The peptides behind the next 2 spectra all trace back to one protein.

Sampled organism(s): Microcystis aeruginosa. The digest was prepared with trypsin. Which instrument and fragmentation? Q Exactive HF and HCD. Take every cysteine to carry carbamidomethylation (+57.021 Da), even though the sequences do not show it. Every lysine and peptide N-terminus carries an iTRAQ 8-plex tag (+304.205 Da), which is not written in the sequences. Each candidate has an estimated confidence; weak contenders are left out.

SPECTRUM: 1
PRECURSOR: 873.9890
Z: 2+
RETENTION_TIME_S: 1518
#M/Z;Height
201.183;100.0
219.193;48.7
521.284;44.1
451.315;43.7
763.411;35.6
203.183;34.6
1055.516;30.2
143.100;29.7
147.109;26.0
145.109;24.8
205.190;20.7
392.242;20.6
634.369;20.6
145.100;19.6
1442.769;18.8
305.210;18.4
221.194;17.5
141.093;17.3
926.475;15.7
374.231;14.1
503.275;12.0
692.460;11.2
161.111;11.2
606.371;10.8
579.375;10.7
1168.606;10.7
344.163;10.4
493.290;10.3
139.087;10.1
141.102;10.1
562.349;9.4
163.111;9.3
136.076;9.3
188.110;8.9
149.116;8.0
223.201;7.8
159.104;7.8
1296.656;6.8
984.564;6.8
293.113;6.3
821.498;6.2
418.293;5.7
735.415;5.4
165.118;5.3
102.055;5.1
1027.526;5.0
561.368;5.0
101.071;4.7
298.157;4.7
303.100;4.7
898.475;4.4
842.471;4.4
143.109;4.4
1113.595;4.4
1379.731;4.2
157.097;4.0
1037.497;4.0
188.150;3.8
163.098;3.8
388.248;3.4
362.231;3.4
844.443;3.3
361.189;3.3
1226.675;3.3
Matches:
1. SEIEYEIQK [99%]
Annotation: y1 451.315 | y2 579.375 | y3 692.460 | y4 821.498 | y5 984.564 | y6 1113.595 | y7 1226.675 | b1 392.242 | b2 521.284 | b3 634.369 | b4 763.411 | b5 926.475 | b6 1055.516 | b7 1168.606 | b8 1296.656 | y2-17 562.349 | b2-18 503.275 | b6-18 1037.497 | a2 493.290 | a3 606.371 | a4 735.415 | a5 898.475 | a6 1027.526 | immonium Q 101.071 | immonium E 102.055 | immonium Y 136.076 | cleaved tag 305.210

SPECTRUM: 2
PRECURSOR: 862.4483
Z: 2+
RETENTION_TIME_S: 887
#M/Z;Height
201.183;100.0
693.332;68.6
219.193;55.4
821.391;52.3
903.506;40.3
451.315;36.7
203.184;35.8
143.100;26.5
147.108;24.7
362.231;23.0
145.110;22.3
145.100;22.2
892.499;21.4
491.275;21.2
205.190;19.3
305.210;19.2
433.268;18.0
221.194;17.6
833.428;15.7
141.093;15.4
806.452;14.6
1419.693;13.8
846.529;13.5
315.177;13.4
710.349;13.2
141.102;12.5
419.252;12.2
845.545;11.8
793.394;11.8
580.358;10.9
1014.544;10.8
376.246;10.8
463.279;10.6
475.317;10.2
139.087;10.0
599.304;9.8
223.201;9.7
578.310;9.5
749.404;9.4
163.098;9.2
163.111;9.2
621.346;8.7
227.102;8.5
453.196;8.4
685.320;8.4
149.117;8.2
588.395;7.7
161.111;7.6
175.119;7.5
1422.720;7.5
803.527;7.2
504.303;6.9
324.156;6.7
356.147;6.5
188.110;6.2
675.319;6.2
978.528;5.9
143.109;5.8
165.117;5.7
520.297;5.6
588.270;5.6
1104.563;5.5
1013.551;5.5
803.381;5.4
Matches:
1. GESDQPPEEK [99%]
Annotation: y1 451.315 | y2 580.358 | y4 806.452 | y5 903.506 | b1 362.231 | b2 491.275 | b3 578.310 | b4 693.332 | b5 821.391 | y6-18 1013.551 | y6-17 1014.544 | b4-18 675.319 | b5-18 803.381 | a2 463.279 | a5 793.394 | int. PPE 324.156 | int. PEE 356.147 | int. PPEE 453.196 | cleaved tag 305.210

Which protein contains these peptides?
DNA-directed RNA polymerase subunit beta (rpoB, B0JGK6).

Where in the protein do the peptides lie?
SEIEYEIQK (611-619), GESDQPPEEK (755-764).

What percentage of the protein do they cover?
Covered residues: 19/1111 (2%).